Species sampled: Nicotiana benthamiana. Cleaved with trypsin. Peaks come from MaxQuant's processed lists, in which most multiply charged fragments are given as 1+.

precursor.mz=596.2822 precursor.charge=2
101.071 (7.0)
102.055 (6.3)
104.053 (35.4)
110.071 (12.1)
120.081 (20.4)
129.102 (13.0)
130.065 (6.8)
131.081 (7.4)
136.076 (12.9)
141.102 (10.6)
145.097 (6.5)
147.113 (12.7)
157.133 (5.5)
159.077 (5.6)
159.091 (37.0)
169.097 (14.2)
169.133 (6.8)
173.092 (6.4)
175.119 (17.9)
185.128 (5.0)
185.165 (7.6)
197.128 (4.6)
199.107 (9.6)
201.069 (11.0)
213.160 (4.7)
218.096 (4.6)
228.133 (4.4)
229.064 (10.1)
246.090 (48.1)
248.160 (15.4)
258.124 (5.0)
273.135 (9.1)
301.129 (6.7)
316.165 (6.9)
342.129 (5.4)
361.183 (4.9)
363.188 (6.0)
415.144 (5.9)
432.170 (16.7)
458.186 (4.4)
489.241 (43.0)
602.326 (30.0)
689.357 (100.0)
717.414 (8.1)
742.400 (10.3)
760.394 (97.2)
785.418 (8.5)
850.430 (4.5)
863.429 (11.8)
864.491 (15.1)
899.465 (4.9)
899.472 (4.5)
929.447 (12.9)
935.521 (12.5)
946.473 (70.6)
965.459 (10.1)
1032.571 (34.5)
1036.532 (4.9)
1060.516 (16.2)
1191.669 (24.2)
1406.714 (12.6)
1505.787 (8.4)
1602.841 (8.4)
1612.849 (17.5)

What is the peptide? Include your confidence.
MNWASLGAGER
Certainty: 99%
Other possibilities: n/a

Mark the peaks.
y1: 175.119
y3: 361.183
y5: 489.241
y6: 602.326
y7: 689.357
y8: 760.394
y9: 946.473
y10: 1060.516
b2: 246.090
b3: 432.170
y9-NH3: 929.447
b2-NH3: 229.064
b3-NH3: 415.144
a2: 218.096
internal AS-CO: 131.081
internal AS: 159.077
internal WA: 258.124
internal NW-CO: 273.135
internal NW: 301.129
E immonium: 102.055
M immonium: 104.053
W immonium: 159.091

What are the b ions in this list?
b2 and b3.